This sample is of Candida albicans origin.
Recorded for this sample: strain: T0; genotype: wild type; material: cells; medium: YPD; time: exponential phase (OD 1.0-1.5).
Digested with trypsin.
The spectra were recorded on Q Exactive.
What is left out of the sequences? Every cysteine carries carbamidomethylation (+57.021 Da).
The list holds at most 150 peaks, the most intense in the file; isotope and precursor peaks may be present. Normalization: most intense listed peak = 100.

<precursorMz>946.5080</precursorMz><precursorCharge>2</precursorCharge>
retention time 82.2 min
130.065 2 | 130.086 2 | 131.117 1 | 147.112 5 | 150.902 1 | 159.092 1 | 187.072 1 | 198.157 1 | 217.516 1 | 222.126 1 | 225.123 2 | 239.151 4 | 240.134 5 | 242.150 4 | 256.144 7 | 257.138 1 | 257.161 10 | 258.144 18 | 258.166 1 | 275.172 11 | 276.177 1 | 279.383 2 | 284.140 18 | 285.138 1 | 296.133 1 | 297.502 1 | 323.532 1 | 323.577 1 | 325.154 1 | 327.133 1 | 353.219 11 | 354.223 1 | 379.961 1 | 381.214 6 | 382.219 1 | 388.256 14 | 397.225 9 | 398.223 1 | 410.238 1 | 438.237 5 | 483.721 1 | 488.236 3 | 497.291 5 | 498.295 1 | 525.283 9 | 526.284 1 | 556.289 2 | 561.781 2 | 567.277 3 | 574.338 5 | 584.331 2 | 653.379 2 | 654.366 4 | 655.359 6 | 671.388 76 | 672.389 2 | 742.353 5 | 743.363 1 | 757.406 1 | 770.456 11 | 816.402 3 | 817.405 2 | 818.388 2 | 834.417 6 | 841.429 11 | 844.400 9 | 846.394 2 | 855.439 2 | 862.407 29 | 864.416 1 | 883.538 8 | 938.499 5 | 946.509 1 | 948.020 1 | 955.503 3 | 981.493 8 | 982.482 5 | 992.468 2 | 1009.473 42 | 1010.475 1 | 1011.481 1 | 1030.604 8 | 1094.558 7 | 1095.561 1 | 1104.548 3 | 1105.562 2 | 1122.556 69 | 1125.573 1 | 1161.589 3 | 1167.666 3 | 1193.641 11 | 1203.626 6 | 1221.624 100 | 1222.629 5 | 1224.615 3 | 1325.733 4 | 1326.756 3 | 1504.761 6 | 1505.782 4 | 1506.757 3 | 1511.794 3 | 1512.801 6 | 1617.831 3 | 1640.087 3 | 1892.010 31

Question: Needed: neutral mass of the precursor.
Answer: With 1.00728 as the proton mass, (m/z − 1.00728) × 2 = 1891.001 Da.

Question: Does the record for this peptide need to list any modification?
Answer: Yes. The peptide carries the following: cyclisation to pyroglutamate on the N-terminus.

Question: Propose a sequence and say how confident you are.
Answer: [Gln->pyro-Glu]-QGVIGEGTHFLVPWLQK, 0.99

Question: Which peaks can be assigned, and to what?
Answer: 130.086 -> y1-NH3+ | 147.112 -> y1+ | 159.092 -> Imm-W | 187.072 -> internal GE | 240.134 -> a3+ | 242.150 -> internal LQ | 256.144 -> internal PW-CO | 257.161 -> y2-H2O+ | 258.144 -> y2-NH3+ | 258.166 -> y2-H2O+ iso1 | 275.172 -> y2+ | 276.177 -> y2+ iso1 | 284.140 -> internal PW | 296.133 -> internal GTH | 353.219 -> a4+ | 354.223 -> a4+ iso1 | 381.214 -> b4+ | 382.219 -> b4+ iso1 | 388.256 -> y3+ | 397.225 -> internal PWL | 410.238 -> a5+ | 438.237 -> b5+ | 525.283 -> internal PWLQ | 526.284 -> internal PWLQ iso1 | 561.781 -> b11++ | 567.277 -> b6+ | 574.338 -> y4+ | 584.331 -> y9++ | 654.366 -> y5-NH3+ | 671.388 -> y5+ | 672.389 -> y5+ iso1 | 770.456 -> y6+ | 844.400 -> b9-H2O+ | 862.407 -> b9+ | 883.538 -> y7+ | 946.509 -> precursor++ | 1009.473 -> b10+ | 1010.475 -> b10+ iso1 | 1030.604 -> y8+ | 1094.558 -> a11+ | 1095.561 -> a11+ iso1 | 1104.548 -> b11-H2O+ | 1122.556 -> b11+ | 1167.666 -> y9+ | 1203.626 -> b12-H2O+ | 1221.624 -> b12+ | 1222.629 -> b12+ iso1 | 1325.733 -> y11+ | 1504.761 -> b14+ | 1511.794 -> y13+ | 1617.831 -> b15+ | 1892.010 -> precursor+

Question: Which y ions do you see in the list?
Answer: y1, y2, y3, y4, y5, y6, y7, y8, y9, y11 and y13.

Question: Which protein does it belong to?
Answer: Prohibitin (PHB1, Q59SS4), residues 47 to 63; the same sequence is also encoded elsewhere (other genes: 1).

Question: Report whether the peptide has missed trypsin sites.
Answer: Missed cleavages: none.

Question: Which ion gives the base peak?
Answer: The peak at m/z 1221.624 is the ion b12+, which here means the first 12 residues (QGVIGEGTHFLV), charge 1+.